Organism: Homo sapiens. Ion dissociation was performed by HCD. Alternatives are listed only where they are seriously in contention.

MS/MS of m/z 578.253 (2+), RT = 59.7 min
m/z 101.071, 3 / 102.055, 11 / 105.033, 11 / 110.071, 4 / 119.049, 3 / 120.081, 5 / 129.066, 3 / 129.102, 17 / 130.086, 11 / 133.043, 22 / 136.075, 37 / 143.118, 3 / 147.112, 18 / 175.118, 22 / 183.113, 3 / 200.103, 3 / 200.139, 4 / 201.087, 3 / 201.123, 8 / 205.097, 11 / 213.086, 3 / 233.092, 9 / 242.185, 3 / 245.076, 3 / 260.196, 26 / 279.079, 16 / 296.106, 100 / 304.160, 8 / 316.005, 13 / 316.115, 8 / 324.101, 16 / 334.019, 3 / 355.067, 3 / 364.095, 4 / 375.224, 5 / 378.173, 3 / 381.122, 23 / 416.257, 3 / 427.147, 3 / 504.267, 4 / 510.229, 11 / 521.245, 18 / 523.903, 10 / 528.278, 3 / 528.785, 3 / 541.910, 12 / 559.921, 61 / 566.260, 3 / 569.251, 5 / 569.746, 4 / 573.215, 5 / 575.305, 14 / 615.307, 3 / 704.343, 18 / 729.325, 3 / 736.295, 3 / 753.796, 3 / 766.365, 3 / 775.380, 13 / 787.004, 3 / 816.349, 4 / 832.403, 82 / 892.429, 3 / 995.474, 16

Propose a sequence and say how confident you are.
{"C[Carbamidomethyl]YGAEAEDIK": "99%"}

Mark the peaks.
GA-CO internal = 101.071, imm E = 102.055, GA internal = 129.066, y1-H2O = 129.102, y1-NH3 = 130.086, a1 = 133.043, imm Y = 136.075, y1 = 147.112, AE internal = 201.087, y2-H2O = 242.185, ED internal = 245.076, y2 = 260.196, a2 = 296.106, AED internal = 316.115, b2 = 324.101, y3 = 375.224, b3 = 381.122, y4 = 504.267, precursor-H2O^2 = 569.251, precursor-NH3^2 = 569.746, y5 = 575.305, y6 = 704.343, y7 = 775.380, y8 = 832.403, y9 = 995.474

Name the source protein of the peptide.
Endoplasmic reticulum-Golgi intermediate compartment protein 3 (ERGIC3, Q9Y282), residues 145 to 154.

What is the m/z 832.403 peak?
The ion y8 gives the peak at m/z 832.403; it corresponds to the last 8 residues (GAEAEDIK), charge 1+.

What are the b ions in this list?
b2 and b3.

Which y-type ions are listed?
y1, y2, y3, y4, y5, y6, y7, y8 and y9.